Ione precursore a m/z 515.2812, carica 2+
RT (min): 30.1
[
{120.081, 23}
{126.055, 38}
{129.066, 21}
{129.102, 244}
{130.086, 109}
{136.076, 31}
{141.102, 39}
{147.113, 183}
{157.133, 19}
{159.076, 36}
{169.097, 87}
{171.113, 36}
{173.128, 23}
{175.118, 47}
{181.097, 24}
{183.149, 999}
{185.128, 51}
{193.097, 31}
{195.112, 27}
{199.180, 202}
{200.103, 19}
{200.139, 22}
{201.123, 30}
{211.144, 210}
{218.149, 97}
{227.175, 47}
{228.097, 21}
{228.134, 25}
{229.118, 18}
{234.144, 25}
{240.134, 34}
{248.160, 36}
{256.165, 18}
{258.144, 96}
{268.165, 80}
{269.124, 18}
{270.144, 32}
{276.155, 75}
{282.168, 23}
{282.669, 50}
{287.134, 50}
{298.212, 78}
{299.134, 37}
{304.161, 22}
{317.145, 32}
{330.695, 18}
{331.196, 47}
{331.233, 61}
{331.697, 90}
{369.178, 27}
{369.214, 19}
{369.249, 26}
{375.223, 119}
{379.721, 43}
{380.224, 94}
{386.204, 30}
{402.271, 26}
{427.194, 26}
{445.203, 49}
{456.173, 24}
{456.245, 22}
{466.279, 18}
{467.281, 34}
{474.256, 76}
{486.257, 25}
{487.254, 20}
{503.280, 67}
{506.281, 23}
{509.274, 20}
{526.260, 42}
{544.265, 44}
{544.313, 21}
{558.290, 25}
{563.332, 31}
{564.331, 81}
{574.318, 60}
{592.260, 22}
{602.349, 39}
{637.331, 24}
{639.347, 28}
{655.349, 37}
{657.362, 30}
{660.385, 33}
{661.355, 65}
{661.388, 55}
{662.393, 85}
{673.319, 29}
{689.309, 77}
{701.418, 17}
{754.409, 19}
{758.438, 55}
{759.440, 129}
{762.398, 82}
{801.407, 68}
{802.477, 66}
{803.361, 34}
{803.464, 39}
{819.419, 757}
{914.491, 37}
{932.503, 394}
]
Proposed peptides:
  PLGTSAQVEK (secure)
PTMs: none | Chemical formula: C44H76N12O16 | Precursor mass error: -2.3 ppm | Backbone bonds with an ion: 9 of 9 | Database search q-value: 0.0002
Ions assigned: y1+ +K at 147.113, y2+ +E at 276.155, y3+ +V at 375.223, y4+ +Q at 503.280, y5+ +A at 574.318, y6+ +S at 661.355, y7+ +T at 762.398, y8+ +G at 819.419, y9+ +L at 932.503, b2+ +PL at 211.144, b3+ +G at 268.165, b4+ +T at 369.214, b5+ +S at 456.245, b8+ +AQV at 754.409, y1-H2O+ at 129.102, y1-NH3+ at 130.086, y2-H2O+ at 258.144, y4-NH3+ at 486.257, y8-H2O+ at 801.407, y9-H2O+ at 914.491, b6-H2O+ at 509.274, b7-H2O+ at 637.331, a2+ at 183.149, prec-H2O++ at 506.281, internal-GT at 159.076, internal-LG at 171.113, internal-AQ at 200.103, internal-QV-CO at 200.139, internal-VE-CO at 201.123, internal-QV at 228.134, internal-VE at 229.118, internal-SAQ-H2O at 269.124, internal-SAQ at 287.134, internal-GTSA at 317.145, internal-SAQV at 386.204

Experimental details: Sample: Marchantia polymorpha. Digestion enzyme: trypsin. Measured on Orbitrap Exploris 480 (HCD).